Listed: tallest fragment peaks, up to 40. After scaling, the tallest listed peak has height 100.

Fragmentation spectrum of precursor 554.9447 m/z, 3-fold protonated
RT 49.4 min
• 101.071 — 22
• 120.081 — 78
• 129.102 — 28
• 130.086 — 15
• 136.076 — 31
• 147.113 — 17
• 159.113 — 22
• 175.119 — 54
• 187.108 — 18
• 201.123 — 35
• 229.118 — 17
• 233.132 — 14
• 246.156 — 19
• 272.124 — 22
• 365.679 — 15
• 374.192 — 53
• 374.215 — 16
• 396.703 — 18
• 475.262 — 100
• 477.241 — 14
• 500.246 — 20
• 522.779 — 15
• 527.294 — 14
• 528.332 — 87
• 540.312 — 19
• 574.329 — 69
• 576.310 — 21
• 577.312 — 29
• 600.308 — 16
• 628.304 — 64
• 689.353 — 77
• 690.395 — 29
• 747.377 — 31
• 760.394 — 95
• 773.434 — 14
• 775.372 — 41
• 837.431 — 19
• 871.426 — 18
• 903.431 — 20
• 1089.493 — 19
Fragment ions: y1 175.119, y2 246.156, y3 374.215, y4 475.262, y5 574.329, y6 689.353, y7 760.394, b2 229.118, b4 500.246, b5 628.304, b6 775.372, b7 903.431, b9 1089.493, y8-NH3 871.426, a2 201.123, a5 600.308, a6 747.377, imm(Q) 101.071, imm(F) 120.081
Shortlist:
1) VERDQFQADVTQAR (prob. 99%)
Mods: none
Molecular formula: C69H111N23O25
Calculated monoisotopic mass: 1661.8121 Da
Observed mass: 1661.812 Da

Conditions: Proteins were cut into peptides with trypsin. Data were collected on Q Exactive HF.